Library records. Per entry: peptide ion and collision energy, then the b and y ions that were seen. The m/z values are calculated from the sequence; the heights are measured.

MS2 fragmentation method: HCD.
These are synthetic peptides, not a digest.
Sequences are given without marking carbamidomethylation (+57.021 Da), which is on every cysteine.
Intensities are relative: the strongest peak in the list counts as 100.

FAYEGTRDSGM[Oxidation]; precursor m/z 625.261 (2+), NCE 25
mz[166.053]=18 = y1
mz[219.113]=52 = b2
mz[223.075]=10 = y2
mz[310.107]=3 = y3
mz[370.156]=1 = y7 2+
mz[382.176]=22 = b3
mz[425.134]=3 = y4
mz[434.677]=2 = y8 2+
mz[511.219]=12 = b4
mz[516.209]=71 = y9 2+
mz[542.738]=2 = b10 2+
mz[551.727]=8 = y10 2+
mz[568.240]=1 = b5
mz[581.235]=8 = y5
mz[682.282]=12 = y6
mz[739.304]=100 = y7
mz[825.389]=5 = b7
mz[868.346]=73 = y8
mz[940.416]=6 = b8
mz[1027.448]=8 = b9
mz[1031.410]=86 = y9
mz[1084.469]=14 = b10
mz[1102.447]=17 = y10

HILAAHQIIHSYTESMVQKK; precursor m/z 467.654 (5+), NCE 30
mz[147.113]=69 = y1
mz[251.150]=61 = b2
mz[251.671]=17 = y4 2+
mz[275.208]=52 = y2
mz[322.187]=39 = b6 2+
mz[378.889]=20 = b10 3+
mz[386.217]=61 = b7 2+
mz[403.266]=51 = y3
mz[407.900]=18 = b11 3+
mz[435.271]=27 = b4
mz[442.759]=53 = b8 2+
mz[462.254]=16 = b12 3+
mz[475.752]=18 = y8 2+
mz[495.937]=32 = b13 3+
mz[499.301]=29 = b9 2+
mz[502.335]=100 = y4
mz[506.309]=45 = b5
mz[538.951]=36 = b14 3+
mz[557.284]=25 = y9 2+
mz[567.962]=60 = b15 3+
mz[600.800]=27 = y10 2+
mz[633.375]=24 = y5
mz[720.407]=43 = y6
mz[807.923]=20 = b14 2+
mz[851.439]=32 = b15 2+
mz[884.510]=24 = b8

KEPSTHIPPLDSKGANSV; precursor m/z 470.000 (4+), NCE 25
mz[118.086]=91 = y1
mz[205.118]=47 = y2
mz[258.145]=5 = b2
mz[319.161]=2 = y3
mz[329.847]=4 = b9 3+
mz[340.672]=29 = b6 2+
mz[397.214]=56 = b7 2+
mz[405.884]=2 = b11 3+
mz[445.733]=100 = y9 2+
mz[445.740]=100 = b8 2+
mz[494.259]=39 = y10 2+
mz[494.267]=39 = b9 2+
mz[520.279]=8 = b15 3+
mz[542.785]=7 = y11 2+
mz[550.809]=15 = b10 2+
mz[558.293]=27 = b16 3+
mz[575.315]=6 = y6
mz[587.304]=37 = b17 3+
mz[608.322]=40 = b11 2+
mz[651.838]=6 = b12 2+
mz[662.347]=8 = y7
mz[680.336]=13 = b6
mz[777.374]=10 = y8
mz[793.420]=41 = b7
mz[880.452]=3 = b17 2+